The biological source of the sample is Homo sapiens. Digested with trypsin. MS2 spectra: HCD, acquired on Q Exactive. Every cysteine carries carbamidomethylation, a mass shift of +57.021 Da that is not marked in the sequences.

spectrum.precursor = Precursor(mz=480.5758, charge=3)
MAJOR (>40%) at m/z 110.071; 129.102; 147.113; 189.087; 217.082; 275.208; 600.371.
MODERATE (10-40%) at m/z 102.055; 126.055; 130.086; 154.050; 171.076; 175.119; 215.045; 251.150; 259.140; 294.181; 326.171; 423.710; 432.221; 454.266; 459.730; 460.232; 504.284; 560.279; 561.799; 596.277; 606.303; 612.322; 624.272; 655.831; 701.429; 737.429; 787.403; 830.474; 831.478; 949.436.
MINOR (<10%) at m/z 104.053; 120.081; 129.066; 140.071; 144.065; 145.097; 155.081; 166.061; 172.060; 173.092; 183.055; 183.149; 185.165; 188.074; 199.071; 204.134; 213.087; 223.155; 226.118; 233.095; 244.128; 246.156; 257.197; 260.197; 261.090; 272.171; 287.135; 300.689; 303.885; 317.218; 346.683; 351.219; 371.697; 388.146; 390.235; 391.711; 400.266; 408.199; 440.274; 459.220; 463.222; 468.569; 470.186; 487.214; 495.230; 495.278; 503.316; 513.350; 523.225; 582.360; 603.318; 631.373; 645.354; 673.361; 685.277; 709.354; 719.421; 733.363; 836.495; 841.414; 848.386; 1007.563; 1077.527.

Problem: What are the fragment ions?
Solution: 102.055: immonium E; 110.071: immonium H; 129.102: y1-H2O; 130.086: y1-NH3; 147.113: y1; 189.087: a2; 199.071: b2-H2O; 217.082: b2; 257.197: y2-H2O; 275.208: y2; 300.689: y5(2+); 326.171: internal PLD; 388.146: internal TDGN; 390.235: y3; 408.199: internal GNVH; 454.266: internal PLDK; 495.278: y9-H2O(2+); 503.316: y4; 504.284: y9(2+); 561.799: y10(2+); 582.360: y5-H2O; 600.371: y5; 603.318: y11-H2O(2+); 612.322: y11(2+); 685.277: b7-H2O; 719.421: y6-H2O; 737.429: y6; 836.495: y7; 1007.563: y9

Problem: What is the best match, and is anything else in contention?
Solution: SETDGNVHPLDKK, probability 99%
Probably co-isolated: MESTIKPR (2+), giving 175.119: y1; 261.090: b2; 272.171: y2; 400.266: y3; 513.350: y4; 701.429: y6; 787.403: b7; 830.474: y7